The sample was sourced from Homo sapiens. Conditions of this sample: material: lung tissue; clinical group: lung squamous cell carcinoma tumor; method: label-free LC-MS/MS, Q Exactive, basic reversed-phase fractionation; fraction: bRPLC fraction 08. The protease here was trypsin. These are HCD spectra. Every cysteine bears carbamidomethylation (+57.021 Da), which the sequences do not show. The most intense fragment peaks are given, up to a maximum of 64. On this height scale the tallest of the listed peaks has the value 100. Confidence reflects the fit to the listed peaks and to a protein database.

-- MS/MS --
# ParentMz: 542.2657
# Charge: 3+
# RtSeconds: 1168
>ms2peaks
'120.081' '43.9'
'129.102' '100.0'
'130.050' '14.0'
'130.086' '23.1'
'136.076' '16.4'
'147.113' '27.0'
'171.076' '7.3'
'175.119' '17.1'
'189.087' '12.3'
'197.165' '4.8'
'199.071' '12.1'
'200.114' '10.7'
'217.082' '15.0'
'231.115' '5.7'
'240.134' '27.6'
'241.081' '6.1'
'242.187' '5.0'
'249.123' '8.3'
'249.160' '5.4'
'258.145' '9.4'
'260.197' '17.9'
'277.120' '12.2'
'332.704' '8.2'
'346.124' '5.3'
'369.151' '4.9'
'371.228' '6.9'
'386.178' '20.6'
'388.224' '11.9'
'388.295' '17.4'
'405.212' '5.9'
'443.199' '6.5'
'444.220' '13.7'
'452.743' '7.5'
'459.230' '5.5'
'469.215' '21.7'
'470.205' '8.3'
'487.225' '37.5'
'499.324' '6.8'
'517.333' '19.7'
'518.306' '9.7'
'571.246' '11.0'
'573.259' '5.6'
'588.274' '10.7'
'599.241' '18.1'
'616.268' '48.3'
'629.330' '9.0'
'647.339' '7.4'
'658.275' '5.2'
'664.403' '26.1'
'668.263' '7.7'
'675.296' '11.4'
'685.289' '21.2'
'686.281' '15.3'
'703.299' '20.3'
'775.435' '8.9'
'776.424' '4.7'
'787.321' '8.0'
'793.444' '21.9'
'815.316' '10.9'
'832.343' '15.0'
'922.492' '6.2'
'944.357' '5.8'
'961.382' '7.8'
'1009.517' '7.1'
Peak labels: y1 +K = 147.113, y2 +L = 260.197, y3 +K = 388.295, y4 +E = 517.333, y5 +F = 664.403, y5++ = 332.704, y6 +E = 793.444, y7 +E = 922.492, y8 +S = 1009.517, b1 +(carb)-R = 200.114, b3 +GE = 386.178, b4 +T = 487.225, b5 +E = 616.268, b6 +S = 703.299, b7 +E = 832.343, b8 +E = 961.382, y1-H2O = 129.102, y1-NH3 = 130.086, y2-H2O = 242.187, y4-H2O = 499.324, y6-H2O = 775.435, y6-NH3 = 776.424, y6-H2O++ = 388.224, y7-H2O++ = 452.743, b3-NH3 = 369.151, b4-H2O = 469.215, b5-NH3 = 599.241, b6-H2O = 685.289, b7-NH3 = 815.316, b8-NH3 = 944.357, a4 = 459.230, a5 = 588.274, int. ES-CO = 189.087, int. ES-H2O = 199.071, int. ES = 217.082, int. EK-H2O = 240.134, int. EF-CO = 249.123, int. EK = 258.145, int. EF = 277.120, int. ESE = 346.124, int. EKL = 371.228, int. FEK = 405.212, F immonium = 120.081
Shortlist:
- (carb)-RGETESEEFEKLK (prob. 99%)
Molecular formula: C68H109N19O27
Theoretical neutral mass: 1623.7740 Da
Intensity explained: 79%
Bond coverage: 11 of 12
Source protein: Caldesmon (CALD1, Q05682)
Position in protein: 543-555
Taxon: Homo sapiens
Neutral mass: 1623.775 Da
Stretches of unproven order: G2-E3